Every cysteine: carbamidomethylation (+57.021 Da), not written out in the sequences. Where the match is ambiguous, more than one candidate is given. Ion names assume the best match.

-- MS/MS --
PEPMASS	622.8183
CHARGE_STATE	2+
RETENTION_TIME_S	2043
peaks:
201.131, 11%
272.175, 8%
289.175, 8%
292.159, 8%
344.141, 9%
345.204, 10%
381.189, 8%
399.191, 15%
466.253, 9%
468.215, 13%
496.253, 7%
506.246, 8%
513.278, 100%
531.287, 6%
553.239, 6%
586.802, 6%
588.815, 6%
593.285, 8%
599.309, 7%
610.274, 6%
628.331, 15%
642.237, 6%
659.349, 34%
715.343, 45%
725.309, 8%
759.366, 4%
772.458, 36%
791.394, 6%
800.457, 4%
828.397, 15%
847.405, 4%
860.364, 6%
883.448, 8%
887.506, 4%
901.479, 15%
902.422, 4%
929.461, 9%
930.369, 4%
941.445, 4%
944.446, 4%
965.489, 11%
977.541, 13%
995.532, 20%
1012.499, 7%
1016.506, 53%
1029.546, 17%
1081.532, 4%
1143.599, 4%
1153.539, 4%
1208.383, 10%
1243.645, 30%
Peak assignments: 272.18 -> y2; 399.19 -> b4-H2O; 496.25 -> y5-NH3; 513.28 -> y5; 599.31 -> b6-H2O; 715.34 -> y7; 929.46 -> y9; 1016.51 -> y10
Match: EVSTLSDPGSPR, 90%
PTMs: none | Formula: C51H85N15O21 | Mass error: +14.1 ppm | Backbone bonds with an ion: 5 of 11 | Precursor neutral mass: 1243.622 Da | Stretches of unproven order: E1-V2, T4-L5, S6-D7, P8-S10, P11-R12

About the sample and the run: The sample under study is from Arabidopsis thaliana. Protein digestion was performed with trypsin. Measured on TripleTOF 5600.